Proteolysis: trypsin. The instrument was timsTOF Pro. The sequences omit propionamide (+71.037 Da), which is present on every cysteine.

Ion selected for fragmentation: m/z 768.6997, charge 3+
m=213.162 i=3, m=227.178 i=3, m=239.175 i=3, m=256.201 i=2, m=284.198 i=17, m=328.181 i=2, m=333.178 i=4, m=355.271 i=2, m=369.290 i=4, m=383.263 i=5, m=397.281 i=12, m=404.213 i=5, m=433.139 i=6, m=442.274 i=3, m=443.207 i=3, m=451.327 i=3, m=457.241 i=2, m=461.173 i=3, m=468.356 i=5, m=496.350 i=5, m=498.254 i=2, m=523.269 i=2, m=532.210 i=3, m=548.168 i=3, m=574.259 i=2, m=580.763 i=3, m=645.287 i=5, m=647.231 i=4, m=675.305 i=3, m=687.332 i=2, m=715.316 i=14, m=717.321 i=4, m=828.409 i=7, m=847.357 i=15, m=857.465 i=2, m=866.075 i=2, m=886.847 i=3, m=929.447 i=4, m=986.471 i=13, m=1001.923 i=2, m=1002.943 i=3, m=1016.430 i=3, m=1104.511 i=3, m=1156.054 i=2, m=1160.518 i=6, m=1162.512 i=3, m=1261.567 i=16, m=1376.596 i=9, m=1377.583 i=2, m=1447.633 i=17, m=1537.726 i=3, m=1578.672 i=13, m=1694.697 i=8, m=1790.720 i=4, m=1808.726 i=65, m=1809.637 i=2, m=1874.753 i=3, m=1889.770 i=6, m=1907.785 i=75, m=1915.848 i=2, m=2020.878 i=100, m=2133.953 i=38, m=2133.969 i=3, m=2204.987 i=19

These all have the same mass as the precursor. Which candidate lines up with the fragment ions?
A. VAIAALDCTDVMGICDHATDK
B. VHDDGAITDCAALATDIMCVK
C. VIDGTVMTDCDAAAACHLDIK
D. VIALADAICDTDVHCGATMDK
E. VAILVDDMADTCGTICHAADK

Final answer: E, VAILVDDMADTCGTICHAADK.

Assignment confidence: 0.99
Explained peaks: int(LV) 213.16, a3 256.20, b3 284.20, y3 333.18, b4 397.28, y4 404.21, int(DDMA) 433.14, int(VDDM) 461.17, a5 468.36, b5 496.35, y5-H2O 523.27, y10++ 580.76, y6 715.32, y7 828.41, y15++ 847.36, y8 929.45, y9 986.47, y10 1160.52, y11 1261.57, y12 1376.60, y13 1447.63, y14 1578.67, y16-H2O 1790.72, y16 1808.73, y17-H2O 1889.77, y17 1907.79, y18 2020.88, y19 2133.97, y20 2204.99